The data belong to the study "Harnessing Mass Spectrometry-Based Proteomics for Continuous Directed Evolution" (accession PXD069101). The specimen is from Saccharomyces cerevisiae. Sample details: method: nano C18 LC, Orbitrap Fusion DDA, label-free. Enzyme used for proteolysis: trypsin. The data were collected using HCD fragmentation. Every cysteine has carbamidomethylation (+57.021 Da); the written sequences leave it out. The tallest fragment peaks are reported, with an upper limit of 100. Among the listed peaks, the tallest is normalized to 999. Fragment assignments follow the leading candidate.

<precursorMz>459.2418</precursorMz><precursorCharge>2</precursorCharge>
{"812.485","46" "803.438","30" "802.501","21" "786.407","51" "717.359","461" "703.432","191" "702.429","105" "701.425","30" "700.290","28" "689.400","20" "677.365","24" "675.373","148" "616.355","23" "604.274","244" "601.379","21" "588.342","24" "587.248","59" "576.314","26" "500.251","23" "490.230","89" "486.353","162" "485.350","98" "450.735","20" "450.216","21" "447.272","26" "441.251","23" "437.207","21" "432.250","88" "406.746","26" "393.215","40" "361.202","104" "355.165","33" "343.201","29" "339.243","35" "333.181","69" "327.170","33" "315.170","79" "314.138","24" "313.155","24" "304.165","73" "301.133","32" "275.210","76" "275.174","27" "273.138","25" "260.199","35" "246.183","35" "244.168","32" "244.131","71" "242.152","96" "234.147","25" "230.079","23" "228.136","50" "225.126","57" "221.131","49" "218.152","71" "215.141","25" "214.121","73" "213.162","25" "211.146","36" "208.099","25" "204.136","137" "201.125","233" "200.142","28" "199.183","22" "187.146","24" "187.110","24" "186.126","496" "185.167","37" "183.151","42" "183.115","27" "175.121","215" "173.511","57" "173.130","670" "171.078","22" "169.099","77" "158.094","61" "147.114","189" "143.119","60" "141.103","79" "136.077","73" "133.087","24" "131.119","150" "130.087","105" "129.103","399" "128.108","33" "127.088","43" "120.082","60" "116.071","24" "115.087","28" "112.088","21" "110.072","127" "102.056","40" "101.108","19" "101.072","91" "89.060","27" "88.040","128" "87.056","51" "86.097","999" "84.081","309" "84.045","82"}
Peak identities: 86.097 is Imm-L/I; 173.130 is a2+; 717.359 is y6+; 604.274 is y5+; 201.125 is b2+; 175.121 is y1+; 490.230 is y4+; 84.045 is Imm-E-H2O; 304.165 is y2+; 158.094 is y1-NH3+; 587.248 is y5-NH3+; 87.056 is Imm-N; 102.056 is Imm-E; 183.115 is b2-H2O+; 112.088 is Imm-R-NH3
Peptide: TVINGEER (0.98)
Calculated monoisotopic mass: 916.4614 Da
Explained intensity: 37%
Bond coverage: 5 of 7
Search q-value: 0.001
Protein match: Acetyl-CoA carboxylase (ACC1, Q00955)
Residues: 1680-1687
Protein's organism: Saccharomyces cerevisiae
Observed mass: 916.469 Da
Stretches of unproven order: T1-V2, G5-E6